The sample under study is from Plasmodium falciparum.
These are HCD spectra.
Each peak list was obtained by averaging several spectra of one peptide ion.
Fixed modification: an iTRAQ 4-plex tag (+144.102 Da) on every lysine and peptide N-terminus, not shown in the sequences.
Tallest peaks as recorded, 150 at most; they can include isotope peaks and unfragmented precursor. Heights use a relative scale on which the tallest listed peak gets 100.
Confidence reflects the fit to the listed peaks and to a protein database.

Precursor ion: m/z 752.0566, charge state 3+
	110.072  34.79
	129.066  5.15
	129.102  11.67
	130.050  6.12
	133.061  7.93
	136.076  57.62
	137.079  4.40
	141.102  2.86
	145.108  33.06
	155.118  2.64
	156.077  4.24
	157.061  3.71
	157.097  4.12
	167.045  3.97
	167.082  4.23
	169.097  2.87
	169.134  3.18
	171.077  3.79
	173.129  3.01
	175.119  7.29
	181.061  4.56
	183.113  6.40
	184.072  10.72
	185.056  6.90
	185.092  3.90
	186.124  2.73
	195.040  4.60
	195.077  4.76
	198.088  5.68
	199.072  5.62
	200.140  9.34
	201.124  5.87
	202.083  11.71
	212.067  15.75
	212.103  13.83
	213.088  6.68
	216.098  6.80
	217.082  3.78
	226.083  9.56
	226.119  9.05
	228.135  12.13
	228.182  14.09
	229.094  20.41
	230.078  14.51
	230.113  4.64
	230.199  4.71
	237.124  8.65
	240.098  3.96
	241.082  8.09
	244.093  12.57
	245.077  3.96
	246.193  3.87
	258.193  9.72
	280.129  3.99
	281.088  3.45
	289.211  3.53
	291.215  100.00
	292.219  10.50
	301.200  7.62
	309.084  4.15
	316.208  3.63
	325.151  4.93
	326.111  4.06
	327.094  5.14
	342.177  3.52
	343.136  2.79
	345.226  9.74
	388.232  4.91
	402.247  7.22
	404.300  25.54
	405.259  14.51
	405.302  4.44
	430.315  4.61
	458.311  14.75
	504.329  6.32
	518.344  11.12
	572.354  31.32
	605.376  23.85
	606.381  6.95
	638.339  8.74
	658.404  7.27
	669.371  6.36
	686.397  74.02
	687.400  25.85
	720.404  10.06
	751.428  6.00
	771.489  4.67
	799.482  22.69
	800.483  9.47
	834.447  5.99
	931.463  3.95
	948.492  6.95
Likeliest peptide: ISLNNIQTYDNNDSNIK, 99%
Modifications: only the fixed ones | Molecular formula: C90[13C]6H156N26[15N]2O34 | Calculated mass: 2253.1481 Da | Bonds covered: 13 of 16 | Stretches of unproven order: Q7-D10
Peaks accounted for:
ion	m/z
y1 +K	291.215
y2 +I	404.300
y3 +N	518.344
y4 +S	605.376
y5 +D	720.404
y6 +N	834.447
y7 +N	948.492
b1 +I	258.193
b2 +S	345.226
b3 +L	458.311
b4 +N	572.354
b5 +N	686.397
b6 +I	799.482
y7-NH3	931.463
b5-NH3	669.371
a1	230.199
a3	430.315
a5	658.404
a6	771.489
internal-SL-CO	173.129
internal-SL-H2O	183.113
internal-SN-H2O	184.072
internal-LN-CO	200.140
internal-SL	201.124
internal-SN	202.083
internal-QT-H2O	212.103
internal-LN	228.135
internal-NN	229.094
internal-DN	230.078
internal-QT	230.113
internal-LNN	342.177
imm Y	136.076
intact tag	145.108
imm Y isotope	137.079
y1 isotope	292.219
y2 isotope	405.302
y4 isotope	606.381
b5 isotope	687.400
b6 isotope	800.483